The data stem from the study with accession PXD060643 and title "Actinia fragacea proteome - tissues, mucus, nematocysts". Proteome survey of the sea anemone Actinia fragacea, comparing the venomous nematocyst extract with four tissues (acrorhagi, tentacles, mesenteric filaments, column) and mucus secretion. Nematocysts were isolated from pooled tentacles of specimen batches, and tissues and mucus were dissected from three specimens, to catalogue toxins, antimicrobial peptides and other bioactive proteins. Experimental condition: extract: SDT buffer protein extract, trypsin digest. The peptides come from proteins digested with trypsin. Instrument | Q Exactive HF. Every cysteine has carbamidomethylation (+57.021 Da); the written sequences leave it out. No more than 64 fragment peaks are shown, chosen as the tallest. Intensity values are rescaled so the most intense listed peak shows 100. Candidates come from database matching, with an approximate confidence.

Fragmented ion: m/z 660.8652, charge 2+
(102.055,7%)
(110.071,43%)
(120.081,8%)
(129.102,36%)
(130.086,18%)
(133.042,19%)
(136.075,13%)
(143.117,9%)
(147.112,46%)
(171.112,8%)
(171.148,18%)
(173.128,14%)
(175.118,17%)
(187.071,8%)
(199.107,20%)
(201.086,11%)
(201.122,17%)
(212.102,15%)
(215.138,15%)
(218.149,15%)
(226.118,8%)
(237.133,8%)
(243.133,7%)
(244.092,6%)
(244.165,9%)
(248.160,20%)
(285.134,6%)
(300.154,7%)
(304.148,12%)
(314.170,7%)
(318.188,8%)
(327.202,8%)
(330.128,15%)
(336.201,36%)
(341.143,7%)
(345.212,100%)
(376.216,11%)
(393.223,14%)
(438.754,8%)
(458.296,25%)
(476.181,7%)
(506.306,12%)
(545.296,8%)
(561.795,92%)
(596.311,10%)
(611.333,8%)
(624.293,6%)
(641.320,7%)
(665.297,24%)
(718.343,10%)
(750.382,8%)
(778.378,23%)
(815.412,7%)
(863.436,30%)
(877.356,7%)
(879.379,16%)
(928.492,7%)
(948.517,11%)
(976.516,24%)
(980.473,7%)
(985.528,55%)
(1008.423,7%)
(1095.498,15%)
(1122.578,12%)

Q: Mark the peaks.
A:
| m/z | ion |
|---|---|
| 345.212 | y(3) |
| 561.795 | y(10)^2 |
| 985.528 | y(9) |
| 147.112 | y(1) |
| 110.071 | imm(H) |
| 336.201 | b(3) |
| 129.102 | y(1)-H2O |
| 863.436 | b(8) |
| 458.296 | y(4) |
| 976.516 | b(9) |
| 199.107 | internal PT |
| 248.160 | y(2) |
| 130.086 | y(1)-NH3 |
| 171.148 | a(2) |
| 393.223 | b(4) |
| 506.306 | b(5) |
| 1122.578 | y(10) |
| 948.517 | a(9) |
| 143.117 | internal GI-CO |
| 171.112 | internal GI |
| 318.188 | b(3)-H2O |
| 611.333 | y(11)^2 |
| 237.133 | internal VH |
| 327.202 | y(3)-H2O |

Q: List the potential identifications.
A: {"VVHGIQNDIPTK": "confident, 99%"}

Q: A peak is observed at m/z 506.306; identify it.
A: At m/z 506.306 the ion is b(5), which denotes the first 5 residues (VVHGI), charge 1+.